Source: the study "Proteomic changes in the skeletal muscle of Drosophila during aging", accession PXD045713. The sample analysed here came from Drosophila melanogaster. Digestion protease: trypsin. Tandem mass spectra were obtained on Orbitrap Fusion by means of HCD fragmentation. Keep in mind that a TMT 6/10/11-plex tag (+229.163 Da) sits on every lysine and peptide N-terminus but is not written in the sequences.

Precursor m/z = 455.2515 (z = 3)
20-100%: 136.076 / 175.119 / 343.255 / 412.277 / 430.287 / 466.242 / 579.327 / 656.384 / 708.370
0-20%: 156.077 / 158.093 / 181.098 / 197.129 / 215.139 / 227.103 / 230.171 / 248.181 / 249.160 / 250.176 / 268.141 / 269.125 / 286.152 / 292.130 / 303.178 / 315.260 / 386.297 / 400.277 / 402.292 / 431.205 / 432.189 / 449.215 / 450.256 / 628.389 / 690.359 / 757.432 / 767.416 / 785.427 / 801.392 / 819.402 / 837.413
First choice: ISPEELYQR (99%)
Modified residues: only the fixed ones | Molecular formula: C58[13C]4H99N14[15N]O19 | Precursor mass error: -1.4 ppm | Explained intensity: 89% | Neutral mass: 1362.733 Da
Identified fragments:
430.287	b2
466.242	y3
343.255	b1
656.384	b4
579.327	y4
136.076	immonium Y
175.119	y1
412.277	b2-H2O
708.370	y5
785.427	b5
230.171	whole tag
303.178	y2
628.389	a4
315.260	a1
286.152	y2-NH3
757.432	a5
402.292	a2
690.359	y5-H2O
449.215	y3-NH3
292.130	int YQ
227.103	int PE
819.402	y6-H2O
837.413	y6
158.093	y1-NH3
767.416	b5-H2O